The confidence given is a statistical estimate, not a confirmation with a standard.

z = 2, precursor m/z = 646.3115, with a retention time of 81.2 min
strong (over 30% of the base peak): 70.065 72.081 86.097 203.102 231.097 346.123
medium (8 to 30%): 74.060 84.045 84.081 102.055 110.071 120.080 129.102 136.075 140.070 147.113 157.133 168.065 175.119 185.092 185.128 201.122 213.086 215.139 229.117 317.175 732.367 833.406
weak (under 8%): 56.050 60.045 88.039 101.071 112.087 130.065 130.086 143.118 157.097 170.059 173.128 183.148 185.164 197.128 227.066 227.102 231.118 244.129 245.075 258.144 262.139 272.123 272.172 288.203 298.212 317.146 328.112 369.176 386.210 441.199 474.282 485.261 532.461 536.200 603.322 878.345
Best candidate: TEDLTEEWLR (near certain, 99%)
Modifications: none | Mass error: -0.6 ppm | Share of listed intensity explained: 55% | Cleavages seen: 8 of 9 | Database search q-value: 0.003 | Observed mass: 1290.608 Da
Fragment annotation: 175.119: y(1) | 288.203: y(2) | 474.282: y(3) | 603.322: y(4) | 732.367: y(5) | 833.406: y(6) | 231.097: b(2) | 346.123: b(3) | 213.086: b(2)-H2O | 328.112: b(3)-H2O | 441.199: b(4)-H2O | 74.060: a(1) | 203.102: a(2) | 197.128: int(LT-H2O) | 201.122: int(DL-CO) | 215.139: int(LT) | 227.066: int(ED-H2O) | 229.117: int(DL) | 245.075: int(ED) | 84.045: imm(E-H2O) | 86.097: imm(L/I) | 88.039: imm(D) | 102.055: imm(E) | 112.087: imm(R-NH3)

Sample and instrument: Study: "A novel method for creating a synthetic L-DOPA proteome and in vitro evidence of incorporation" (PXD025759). Species of origin: Homo sapiens. Sample details: strain: SH-SY5Y; material: cell lysate tryptic digest (pooled, untreated cells); treatment: tyrosinase conversion; dose: tyrosinase:peptide 1:1. Digestion enzyme: trypsin. The instrument in this experiment was Q Exactive.